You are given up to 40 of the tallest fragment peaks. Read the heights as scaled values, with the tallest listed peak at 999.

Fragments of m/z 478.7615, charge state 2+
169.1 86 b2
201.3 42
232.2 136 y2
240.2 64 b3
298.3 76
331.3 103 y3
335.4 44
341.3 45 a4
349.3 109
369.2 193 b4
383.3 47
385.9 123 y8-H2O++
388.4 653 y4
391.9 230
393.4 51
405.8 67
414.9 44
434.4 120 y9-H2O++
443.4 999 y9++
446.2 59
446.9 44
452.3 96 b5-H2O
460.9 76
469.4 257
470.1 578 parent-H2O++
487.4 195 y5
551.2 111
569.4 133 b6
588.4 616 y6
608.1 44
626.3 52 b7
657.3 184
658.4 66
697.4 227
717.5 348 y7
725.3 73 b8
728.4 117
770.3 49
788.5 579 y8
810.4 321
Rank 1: APAETVGVGR
Conf.: very high
Precursor mass error: -0.3 ppm | Explained intensity: 70% | Cleavages seen: 8 of 9

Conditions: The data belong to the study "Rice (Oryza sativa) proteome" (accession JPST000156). The sample originates from Oryza sativa. The sample: material: undifferentiated cultured cells; extract: tryptic digest. enzyme=trypsin. Instrument | LTQ Orbitrap. Fragments were measured at unit resolution, so match them within 0.5 m/z.